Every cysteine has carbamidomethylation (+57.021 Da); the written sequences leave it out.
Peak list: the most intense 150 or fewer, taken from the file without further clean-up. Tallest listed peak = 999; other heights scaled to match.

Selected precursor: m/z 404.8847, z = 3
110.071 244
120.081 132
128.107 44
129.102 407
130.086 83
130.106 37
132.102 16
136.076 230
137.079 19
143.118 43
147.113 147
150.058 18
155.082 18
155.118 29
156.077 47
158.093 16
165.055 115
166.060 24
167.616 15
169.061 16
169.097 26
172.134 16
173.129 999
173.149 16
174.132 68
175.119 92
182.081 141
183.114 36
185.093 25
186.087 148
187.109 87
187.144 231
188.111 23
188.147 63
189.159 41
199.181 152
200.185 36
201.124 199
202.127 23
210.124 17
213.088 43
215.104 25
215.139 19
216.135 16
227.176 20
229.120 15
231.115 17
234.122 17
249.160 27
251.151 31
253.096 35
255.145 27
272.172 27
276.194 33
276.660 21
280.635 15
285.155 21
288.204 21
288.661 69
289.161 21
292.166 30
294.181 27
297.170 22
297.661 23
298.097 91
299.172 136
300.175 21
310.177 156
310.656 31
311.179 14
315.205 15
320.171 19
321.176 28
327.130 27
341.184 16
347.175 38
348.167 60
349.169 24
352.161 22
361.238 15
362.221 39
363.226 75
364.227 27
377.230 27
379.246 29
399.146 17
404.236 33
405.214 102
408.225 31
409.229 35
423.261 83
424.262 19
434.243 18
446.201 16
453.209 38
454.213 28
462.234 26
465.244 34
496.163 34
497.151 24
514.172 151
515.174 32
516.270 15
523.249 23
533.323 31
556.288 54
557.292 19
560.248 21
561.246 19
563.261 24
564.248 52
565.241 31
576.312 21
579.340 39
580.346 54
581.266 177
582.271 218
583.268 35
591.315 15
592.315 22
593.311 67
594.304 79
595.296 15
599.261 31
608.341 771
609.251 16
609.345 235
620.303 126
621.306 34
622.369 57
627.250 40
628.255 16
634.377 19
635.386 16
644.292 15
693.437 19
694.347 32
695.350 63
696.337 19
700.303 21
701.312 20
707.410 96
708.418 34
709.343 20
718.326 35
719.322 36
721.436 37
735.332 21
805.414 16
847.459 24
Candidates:
- KLHVDPDNFK [high]
Modified residues: none; Calculated monoisotopic mass: 1211.6299 Da; Intensity explained: 17%; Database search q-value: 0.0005; Protein: Hemoglobin subunit beta-2 (ba2, Q90485); Position in protein: 96-105; Taxon: Danio rerio; Termini: one end was not made by the enzyme; Order not shown by the fragments: K1-H3
Assigned peaks:
- immonium H, 110.07
- immonium F, 120.08
- y1-18, 129.10
- y1-17, 130.09
- y1-18 M+1, 130.11
- y1, 147.11
- b5-17^2, 288.66
- b5-17^2 M+1, 289.16
- y2, 294.18
- y5^2, 310.66
- b3-18, 361.24
- b3-17, 362.22
- b3, 379.25
- y3, 408.23
- y4, 523.25
- b5-17, 576.31
- y5, 620.30
- y5 M+1, 621.31
- y6, 735.33
- b7, 805.41

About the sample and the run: The sample was taken from Danio rerio. Sample conditions: material: gut; genotype: wild type. The digesting enzyme was trypsin. Acquisition: HCD on Orbitrap Exploris 480.